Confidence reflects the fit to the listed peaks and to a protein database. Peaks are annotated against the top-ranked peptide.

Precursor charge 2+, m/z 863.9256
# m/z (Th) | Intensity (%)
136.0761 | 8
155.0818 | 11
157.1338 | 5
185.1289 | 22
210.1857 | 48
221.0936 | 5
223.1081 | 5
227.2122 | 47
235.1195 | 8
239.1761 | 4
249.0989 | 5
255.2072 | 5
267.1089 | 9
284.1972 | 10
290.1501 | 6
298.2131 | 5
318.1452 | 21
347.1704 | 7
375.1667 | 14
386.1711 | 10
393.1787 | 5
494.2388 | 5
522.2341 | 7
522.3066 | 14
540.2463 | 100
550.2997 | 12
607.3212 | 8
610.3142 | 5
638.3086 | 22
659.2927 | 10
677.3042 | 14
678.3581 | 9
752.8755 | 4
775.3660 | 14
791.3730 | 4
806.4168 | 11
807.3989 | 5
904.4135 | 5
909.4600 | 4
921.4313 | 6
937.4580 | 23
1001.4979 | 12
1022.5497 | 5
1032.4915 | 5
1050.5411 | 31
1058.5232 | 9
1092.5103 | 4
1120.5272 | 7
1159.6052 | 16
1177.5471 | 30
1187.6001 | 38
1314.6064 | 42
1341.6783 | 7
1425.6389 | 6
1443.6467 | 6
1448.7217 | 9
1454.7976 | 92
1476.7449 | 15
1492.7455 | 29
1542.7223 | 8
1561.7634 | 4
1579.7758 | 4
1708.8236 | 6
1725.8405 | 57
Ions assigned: 540.2463 -> y5; 1314.6064 -> y12; 1187.6001 -> b11; 1050.5411 -> b10; 1177.5471 -> y11; 937.4580 -> b9; 185.1289 -> b2; 318.1452 -> PGY internal; 1159.6052 -> a11; 375.1667 -> PGYG internal; 677.3042 -> y6; 522.3066 -> a5; 550.2997 -> b5; 155.0818 -> PG internal; 806.4168 -> b8; 386.1711 -> y3; 284.1972 -> b3; 267.1089 -> EH internal; 678.3581 -> b7; 607.3212 -> b6; 1542.7223 -> y14; 235.1195 -> HP internal; 136.0761 -> Imm-Y; 1120.5272 -> y10; 1341.6783 -> b13; 921.4313 -> y8; 1425.6389 -> y13-H2O; 1443.6467 -> y13; 157.1338 -> a2; 249.0989 -> EH-H2O internal; 223.1081 -> y2; 221.0936 -> GY internal; 1022.5497 -> a10; 752.8755 -> b14++; 909.4600 -> a9; 1561.7634 -> b15
Call: IAVEHGAQMIHPGYGF [secure, 99%]
PTMs: none | Molecular formula: C79H115N21O21S | Matched intensity: 55% | Backbone bonds with an ion: 13 of 15 | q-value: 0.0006 | Peptide ends: one end was not made by the enzyme

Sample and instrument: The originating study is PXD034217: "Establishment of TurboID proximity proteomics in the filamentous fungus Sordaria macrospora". Sampled organism(s): Sordaria macrospora. The study establishes TurboID-based proximity labeling (BioID) in the filamentous fungus Sordaria macrospora, using the STRIPAK complex interactor SCI1 as bait. Four biological replicates of a deletion strain complemented with SCI1-TurboID and four of a control strain expressing free TurboID were biotin-boosted, and biotinylated proteins were affinity-enriched and quantified label-free. The sample: material: mycelium; medium: Sordaria Westergaard's medium with 50 nM biotin and 40 mg/L arginine; time: 4 days growth; treatment: biotin boost 10 µM, 30 min; extract: biotin affinity purification (Strep-Tactin). Enzyme used for proteolysis: trypsin. The mass spectrometer was Q Exactive HF. These are deconvoluted peaks, so an ion of higher charge, the precursor included, can appear at its 1+ m/z.